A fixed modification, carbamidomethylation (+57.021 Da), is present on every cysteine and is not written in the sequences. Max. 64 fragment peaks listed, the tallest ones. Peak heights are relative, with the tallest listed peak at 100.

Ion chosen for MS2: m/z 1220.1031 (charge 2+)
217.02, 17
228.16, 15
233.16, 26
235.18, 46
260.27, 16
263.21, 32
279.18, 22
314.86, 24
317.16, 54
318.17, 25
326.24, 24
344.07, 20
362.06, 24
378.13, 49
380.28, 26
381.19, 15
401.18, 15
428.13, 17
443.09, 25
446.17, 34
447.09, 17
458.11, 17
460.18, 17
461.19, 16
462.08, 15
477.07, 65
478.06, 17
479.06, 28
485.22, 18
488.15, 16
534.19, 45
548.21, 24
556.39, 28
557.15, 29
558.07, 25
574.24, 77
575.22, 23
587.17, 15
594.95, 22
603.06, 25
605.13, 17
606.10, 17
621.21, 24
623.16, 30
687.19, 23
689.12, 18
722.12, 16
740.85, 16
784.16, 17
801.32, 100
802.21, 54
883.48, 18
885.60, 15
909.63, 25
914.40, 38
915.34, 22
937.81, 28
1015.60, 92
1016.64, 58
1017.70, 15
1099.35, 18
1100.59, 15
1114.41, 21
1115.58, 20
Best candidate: VYDTSGPYTDPEVTINIQEGLK
Confidence in the match: 99%
Other possibilities: none in contention
Modified residues: none
Calculated monoisotopic mass: 2438.1853 Da
Mass error: +2.6 ppm
Backbone bonds with an ion: 12 of 21
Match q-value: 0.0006
From protein: Phosphomethylpyrimidine synthase (thiC, P45740)
Neutral mass: 2438.192 Da
Ions assigned:
mz,ion
801.32,y7
1015.60,y9
574.24,y5
1016.64,y9+i
802.21,y7+i
317.16,y3
378.13,b3
235.18,a2
914.40,y8
446.17,y4
263.21,b2
623.16,b6
479.06,b4
548.21,b5-H2O
687.19,y6
575.22,y5+i
915.34,y8+i
1099.35,b10
605.13,b6-H2O

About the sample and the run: The sample was sourced from Bacillus subtilis subsp. subtilis NCIB 3610 = ATCC 6051 = DSM 10. Recorded for this sample: strain: NCIB 3610; material: pellicle biofilm cells; time: 28 h. Protease for the digest: trypsin. Dissociation method: HCD. Expect fragment mass errors of up to 0.5 m/z.